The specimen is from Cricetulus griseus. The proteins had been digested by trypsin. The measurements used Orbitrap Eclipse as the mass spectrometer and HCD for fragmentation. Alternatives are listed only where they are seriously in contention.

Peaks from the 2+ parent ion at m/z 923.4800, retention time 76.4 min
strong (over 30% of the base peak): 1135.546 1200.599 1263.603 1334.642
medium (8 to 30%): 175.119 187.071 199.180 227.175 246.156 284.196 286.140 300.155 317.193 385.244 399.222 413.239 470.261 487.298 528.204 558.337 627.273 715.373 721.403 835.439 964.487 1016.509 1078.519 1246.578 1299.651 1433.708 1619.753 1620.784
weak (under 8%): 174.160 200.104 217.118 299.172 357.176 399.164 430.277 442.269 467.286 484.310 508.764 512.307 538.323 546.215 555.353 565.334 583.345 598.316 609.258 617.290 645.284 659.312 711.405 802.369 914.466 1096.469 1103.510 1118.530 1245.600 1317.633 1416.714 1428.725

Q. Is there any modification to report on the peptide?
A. No, none.

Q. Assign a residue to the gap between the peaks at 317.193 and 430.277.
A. The gap comes to 113.084. The residue that fits is leucine or isoleucine (L/I), residue mass 113.084.

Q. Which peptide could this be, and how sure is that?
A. LLGEVAQGNENYAGIAAR - 90%

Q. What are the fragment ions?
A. {"y1 +R": 175.119, "y2 +A": 246.156, "y3 +A": 317.193, "y4 +I": 430.277, "y5 +G": 487.298, "y6 +A": 558.337, "y7 +Y": 721.403, "y8 +N": 835.439, "y9 +E": 964.487, "y10 +N": 1078.519, "y11 +G": 1135.546, "y12 +Q": 1263.603, "y13 +A": 1334.642, "y14 +V": 1433.708, "b2 +LL": 227.175, "b3 +G": 284.196, "b4 +E": 413.239, "b5 +V": 512.307, "b6 +A": 583.345, "b7 +Q": 711.405, "y11-NH3": 1118.530, "y12-H2O": 1245.600, "y12-NH3": 1246.578, "y13-NH3²⁺": 659.312, "b6-H2O": 565.334, "a2": 199.180, "a4": 385.244, "a5": 484.310, "a6": 555.353, "parent-H2O²⁺": 914.466, "int GE": 187.071, "int AQ": 200.104, "int GEV": 286.140, "int VAQ": 299.172, "int LGE": 300.155, "int GEVA": 357.176, "int LGEV": 399.222}

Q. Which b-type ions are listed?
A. b2, b3, b4, b5, b6 and b7.

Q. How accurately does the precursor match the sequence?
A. m/z calculated: 923.4763. Resulting error: +4.0 ppm.

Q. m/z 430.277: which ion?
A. Ion: y4. m/z: 430.277. Corresponds to the last 4 residues (IAAR), charge 1+.

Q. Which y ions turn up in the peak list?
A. y1, y2, y3, y4, y5, y6, y7, y8, y9, y10, y11, y12, y13 and y14.